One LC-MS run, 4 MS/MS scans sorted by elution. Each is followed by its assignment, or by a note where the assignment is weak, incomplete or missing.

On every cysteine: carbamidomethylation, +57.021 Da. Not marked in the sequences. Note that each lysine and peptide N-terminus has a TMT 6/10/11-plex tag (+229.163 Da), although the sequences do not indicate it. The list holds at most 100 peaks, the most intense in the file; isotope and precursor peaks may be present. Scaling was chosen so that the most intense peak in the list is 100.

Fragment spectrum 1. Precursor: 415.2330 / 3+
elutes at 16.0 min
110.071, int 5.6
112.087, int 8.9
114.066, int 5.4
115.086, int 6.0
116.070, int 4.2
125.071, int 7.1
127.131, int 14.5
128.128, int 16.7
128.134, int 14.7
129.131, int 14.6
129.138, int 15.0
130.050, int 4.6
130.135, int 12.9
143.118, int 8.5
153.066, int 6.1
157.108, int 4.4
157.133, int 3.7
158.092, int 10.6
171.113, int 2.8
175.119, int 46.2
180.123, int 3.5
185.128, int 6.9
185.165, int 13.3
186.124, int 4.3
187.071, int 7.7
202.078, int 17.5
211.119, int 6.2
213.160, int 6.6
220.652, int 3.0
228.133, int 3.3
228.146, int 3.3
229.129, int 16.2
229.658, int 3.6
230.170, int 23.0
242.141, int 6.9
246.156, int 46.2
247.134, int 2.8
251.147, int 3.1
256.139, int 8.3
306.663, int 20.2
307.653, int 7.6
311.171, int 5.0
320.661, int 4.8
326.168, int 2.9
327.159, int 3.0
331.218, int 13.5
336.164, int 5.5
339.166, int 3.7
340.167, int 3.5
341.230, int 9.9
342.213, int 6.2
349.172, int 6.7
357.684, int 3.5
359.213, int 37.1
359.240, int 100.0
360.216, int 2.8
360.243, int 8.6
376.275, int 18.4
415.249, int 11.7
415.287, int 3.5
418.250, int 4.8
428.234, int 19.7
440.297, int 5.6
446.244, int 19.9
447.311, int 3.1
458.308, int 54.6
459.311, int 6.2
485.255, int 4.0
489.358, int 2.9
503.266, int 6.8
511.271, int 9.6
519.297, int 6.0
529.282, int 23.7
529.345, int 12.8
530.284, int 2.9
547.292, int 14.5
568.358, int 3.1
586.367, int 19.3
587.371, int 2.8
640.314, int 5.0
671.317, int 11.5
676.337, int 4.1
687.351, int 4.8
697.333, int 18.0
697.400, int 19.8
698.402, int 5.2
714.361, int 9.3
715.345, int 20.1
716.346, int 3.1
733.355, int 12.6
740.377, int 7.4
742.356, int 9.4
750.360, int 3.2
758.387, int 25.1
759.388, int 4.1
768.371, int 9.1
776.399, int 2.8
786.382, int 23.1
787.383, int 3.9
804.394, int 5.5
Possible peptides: no confident match

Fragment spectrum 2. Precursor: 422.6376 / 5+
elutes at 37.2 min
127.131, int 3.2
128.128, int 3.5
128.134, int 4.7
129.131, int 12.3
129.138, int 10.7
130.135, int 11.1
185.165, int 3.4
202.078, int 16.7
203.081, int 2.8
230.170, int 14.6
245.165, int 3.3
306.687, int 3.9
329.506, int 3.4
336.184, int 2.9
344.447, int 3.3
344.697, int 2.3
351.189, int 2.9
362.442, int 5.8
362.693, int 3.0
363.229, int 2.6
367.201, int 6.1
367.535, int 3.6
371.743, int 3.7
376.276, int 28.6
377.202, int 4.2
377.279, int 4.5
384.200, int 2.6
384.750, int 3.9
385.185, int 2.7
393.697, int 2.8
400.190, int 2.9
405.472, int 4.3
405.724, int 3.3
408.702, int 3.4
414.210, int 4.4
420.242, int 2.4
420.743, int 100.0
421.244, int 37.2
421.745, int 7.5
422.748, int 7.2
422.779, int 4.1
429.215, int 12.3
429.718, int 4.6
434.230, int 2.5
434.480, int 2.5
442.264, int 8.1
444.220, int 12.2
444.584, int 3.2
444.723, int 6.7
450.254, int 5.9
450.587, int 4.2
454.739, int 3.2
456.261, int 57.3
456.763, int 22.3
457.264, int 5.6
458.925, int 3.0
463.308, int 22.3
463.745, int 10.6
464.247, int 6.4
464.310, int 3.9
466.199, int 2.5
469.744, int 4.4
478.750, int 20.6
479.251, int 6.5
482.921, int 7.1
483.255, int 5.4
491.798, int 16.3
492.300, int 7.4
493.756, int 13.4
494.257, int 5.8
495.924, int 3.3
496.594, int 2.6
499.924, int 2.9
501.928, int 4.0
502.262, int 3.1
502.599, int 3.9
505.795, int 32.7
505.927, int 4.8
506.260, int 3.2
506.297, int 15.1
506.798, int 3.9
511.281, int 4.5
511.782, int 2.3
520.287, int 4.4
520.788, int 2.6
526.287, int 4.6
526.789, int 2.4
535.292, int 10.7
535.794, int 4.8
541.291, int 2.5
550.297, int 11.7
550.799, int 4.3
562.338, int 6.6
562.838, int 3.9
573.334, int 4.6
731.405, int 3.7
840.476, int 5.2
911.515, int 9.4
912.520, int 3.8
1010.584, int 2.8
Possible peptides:
1. RPELDAVLVADSISK, carrying a calcium ion in place of two protons (+37.947 Da) at an undetermined site [90%]
From protein: Small ribosomal subunit protein uS3 (rpsC, A0A1Z3W7F5)
Annotated peaks: reporter 127.13, reporter 128.13, reporter 128.13, reporter 129.13, reporter 129.14, reporter 130.14, cleaved tag 230.17, b(3)(2+) 306.69, b(4)(2+) 363.23, y(1) 376.28, y(1)+i 377.28, y(5)-17(2+) 400.19, y(5)(2+) 408.70, b(5)(2+) 420.74, b(5)(2+)+i 421.24, b(5)(2+)+2i 421.75, y(6)(2+) 444.22, y(6)(2+)+i 444.72, b(6)(2+) 456.26, b(6)(2+)+i 456.76, b(6)(2+)+2i 457.26, y(2) 463.31, y(2)+i 464.31, y(7)(2+) 493.76, y(7)(2+)+i 494.26, b(7)(2+) 505.80, b(7)(2+)+i 506.30, b(7)(2+)+2i 506.80, y(8)-18(2+) 541.29, y(8)(2+) 550.30, y(8)(2+)+i 550.80, b(8)(2+) 562.34, b(8)(2+)+i 562.84, b(5) 840.48, b(6) 911.52, b(6)+i 912.52, b(7) 1010.58

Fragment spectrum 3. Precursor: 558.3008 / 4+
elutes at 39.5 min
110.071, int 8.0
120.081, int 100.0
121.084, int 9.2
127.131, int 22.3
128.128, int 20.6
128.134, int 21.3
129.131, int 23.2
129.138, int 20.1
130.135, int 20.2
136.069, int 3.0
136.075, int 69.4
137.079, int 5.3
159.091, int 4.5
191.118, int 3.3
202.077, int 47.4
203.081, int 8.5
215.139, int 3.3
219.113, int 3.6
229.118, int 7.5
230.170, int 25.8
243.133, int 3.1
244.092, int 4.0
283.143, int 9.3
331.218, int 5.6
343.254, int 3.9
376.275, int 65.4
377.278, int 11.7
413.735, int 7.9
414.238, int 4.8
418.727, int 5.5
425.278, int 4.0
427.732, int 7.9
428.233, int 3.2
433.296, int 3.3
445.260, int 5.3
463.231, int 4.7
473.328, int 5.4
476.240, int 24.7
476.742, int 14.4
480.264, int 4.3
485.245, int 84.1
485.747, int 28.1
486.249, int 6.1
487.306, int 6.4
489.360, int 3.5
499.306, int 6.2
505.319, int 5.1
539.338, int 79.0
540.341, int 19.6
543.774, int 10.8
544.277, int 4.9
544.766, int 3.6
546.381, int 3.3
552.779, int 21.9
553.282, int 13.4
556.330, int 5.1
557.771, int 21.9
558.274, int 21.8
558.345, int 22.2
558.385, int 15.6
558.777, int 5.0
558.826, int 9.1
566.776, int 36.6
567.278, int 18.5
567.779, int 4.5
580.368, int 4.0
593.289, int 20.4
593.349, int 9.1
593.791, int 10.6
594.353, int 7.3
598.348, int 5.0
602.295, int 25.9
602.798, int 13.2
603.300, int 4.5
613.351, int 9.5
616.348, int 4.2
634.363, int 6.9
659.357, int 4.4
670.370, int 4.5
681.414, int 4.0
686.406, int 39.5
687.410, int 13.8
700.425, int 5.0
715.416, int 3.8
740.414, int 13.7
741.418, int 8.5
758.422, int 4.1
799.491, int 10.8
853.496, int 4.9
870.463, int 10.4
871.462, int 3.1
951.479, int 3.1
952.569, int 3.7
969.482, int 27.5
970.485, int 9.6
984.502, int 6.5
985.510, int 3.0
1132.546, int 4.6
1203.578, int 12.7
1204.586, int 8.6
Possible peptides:
1. TPAGGGT[Dehydrated]TDYAVEIFYK [40%]
2. TPAGGGTT[Dehydrated]DYAVEIFYK [40%]
3. another sequence or form [20%]
The fragments leave the site open.
Annotated peaks for the leading candidate: imm F 120.08, imm F+i 121.08, reporter 127.13, reporter 128.13, reporter 128.13, reporter 129.13, reporter 129.14, reporter 130.14, imm Y 136.08, imm Y+i 137.08, int(EI-28) 215.14, int(VE) 229.12, cleaved tag 230.17, int(EI) 243.13, b(1) 331.22, y(1) 376.28, y(1)+i 377.28, b(3) 499.31, y(2) 539.34, y(2)+i 540.34, b(4) 556.33, b(5) 613.35, b(6) 670.37, y(3) 686.41, y(3)+i 687.41, y(4) 799.49, b(9)-18 951.48, b(9) 969.48, b(9)+i 970.49, b(10) 1132.55, b(11) 1203.58, b(11)+i 1204.59

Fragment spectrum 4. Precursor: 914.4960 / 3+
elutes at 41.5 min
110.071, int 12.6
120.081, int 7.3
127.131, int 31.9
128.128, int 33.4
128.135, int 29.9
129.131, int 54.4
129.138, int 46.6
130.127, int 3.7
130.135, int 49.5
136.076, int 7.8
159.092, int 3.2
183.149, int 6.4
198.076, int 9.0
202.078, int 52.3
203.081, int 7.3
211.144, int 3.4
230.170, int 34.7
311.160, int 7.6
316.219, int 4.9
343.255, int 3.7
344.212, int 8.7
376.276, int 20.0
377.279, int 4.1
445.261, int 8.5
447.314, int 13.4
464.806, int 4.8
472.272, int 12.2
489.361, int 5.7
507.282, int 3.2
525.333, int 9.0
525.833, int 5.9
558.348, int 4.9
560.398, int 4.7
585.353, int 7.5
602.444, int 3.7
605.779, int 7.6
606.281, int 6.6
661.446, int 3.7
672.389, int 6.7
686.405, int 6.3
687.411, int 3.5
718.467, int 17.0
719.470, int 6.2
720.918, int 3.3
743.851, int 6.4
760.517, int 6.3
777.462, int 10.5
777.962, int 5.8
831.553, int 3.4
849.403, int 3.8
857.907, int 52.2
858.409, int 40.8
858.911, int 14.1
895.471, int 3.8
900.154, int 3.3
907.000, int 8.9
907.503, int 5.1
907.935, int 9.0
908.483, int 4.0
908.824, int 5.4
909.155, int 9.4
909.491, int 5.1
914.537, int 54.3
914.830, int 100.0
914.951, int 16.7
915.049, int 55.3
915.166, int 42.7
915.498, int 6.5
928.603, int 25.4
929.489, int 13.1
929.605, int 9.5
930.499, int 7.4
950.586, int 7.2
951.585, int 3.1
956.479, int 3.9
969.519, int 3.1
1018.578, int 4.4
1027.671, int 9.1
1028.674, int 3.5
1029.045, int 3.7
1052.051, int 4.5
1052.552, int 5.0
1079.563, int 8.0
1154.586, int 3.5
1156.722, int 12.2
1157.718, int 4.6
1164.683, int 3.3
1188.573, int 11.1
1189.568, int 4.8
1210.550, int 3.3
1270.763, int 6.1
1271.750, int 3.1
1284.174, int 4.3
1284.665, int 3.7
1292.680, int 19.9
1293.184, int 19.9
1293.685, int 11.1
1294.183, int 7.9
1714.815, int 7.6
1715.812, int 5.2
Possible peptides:
1. NQLTGADGSDIYIDVPIGTIAK with a sodium ion in place of a proton (+21.982 Da); the site is not settled [90%]
From protein: GTPase Obg (obgE, A0A1Z3VX98)
Annotated peaks: reporter 127.13, reporter 128.13, reporter 128.14, reporter 129.13, reporter 129.14, reporter 130.14, imm Y 136.08, cleaved tag 230.17, a(1) 316.22, b(1) 344.21, y(1) 376.28, y(1)+i 377.28, y(2) 447.31, y(7)(2+) 464.81, b(2) 472.27, y(3) 560.40, b(3) 585.35, y(4) 661.45, b(4) 686.41, b(4)+i 687.41, y(5) 718.47, y(5)+i 719.47, y(11)(2+) 720.92, y(12)(2+) 777.46, y(12)(2+)+i 777.96, y(6) 831.55, y(15)(2+) 907.00, y(15)(2+)+i 907.50, y(7) 928.60, b(7) 929.49, y(7)+i 929.61, b(7)+i 930.50, y(8) 1027.67, y(8)+i 1028.67, y(9) 1164.68, b(10) 1188.57, b(10)+i 1189.57, b(14) 1714.82, b(14)+i 1715.81

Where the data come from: The specimen is from Chryseobacterium sp. P567. The sample: strain: WX1; material: cells; time: 24 h; medium: doxycycline degradation medium. Peptides were produced with trypsin as the protease. Fragmentation: HCD; instrument: Orbitrap Exploris 480.